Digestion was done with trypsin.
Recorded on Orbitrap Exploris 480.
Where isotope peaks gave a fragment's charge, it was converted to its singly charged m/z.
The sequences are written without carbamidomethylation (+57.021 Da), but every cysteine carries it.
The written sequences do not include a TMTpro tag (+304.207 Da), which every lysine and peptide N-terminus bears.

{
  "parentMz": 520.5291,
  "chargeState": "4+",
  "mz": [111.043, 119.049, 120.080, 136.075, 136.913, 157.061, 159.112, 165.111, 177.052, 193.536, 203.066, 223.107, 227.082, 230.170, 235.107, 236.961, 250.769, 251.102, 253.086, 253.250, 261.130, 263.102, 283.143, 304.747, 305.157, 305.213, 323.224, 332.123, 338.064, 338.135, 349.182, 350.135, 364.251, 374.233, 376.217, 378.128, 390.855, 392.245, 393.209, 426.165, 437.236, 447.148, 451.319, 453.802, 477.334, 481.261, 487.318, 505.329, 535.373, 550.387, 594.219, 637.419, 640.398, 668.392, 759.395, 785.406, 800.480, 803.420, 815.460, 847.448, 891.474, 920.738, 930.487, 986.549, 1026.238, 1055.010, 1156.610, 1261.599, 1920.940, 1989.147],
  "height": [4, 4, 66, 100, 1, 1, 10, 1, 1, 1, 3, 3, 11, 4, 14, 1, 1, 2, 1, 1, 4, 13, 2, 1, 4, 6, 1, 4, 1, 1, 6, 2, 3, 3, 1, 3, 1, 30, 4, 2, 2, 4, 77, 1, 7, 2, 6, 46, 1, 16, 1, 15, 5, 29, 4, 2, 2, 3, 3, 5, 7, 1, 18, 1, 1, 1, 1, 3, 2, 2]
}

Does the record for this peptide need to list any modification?
No, there is none to report.

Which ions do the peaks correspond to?
451.32: y1 | 550.39: y2 | 637.42: y3 | 800.48: y4 | 392.25: b1 | 505.33: b2 | 668.39: b3 | 815.46: b4 | 930.49: b5 | 487.32: b2-H2O | 1261.60: b8-H2O | 364.25: a1 | 477.33: a2 | 640.40: a3 | 203.07: internal-DS | 223.11: internal-SY-CO | 235.11: internal-FD-CO | 251.10: internal-SY | 263.10: internal-FD | 332.12: internal-FDS-H2O | 338.14: internal-SYS | 350.14: internal-FDS | 378.13: internal-DFD | 426.17: internal-YFD | 120.08: immonium F | 136.08: immonium Y | 305.21: tag ion

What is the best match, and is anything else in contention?
SIYFDFDSYSVK
Match confidence: secure

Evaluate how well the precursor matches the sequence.
m/z (calc) = 520.5287; error = +0.7 ppm.

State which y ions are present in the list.
y1, y2, y3 and y4.

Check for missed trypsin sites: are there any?
Zero missed sites.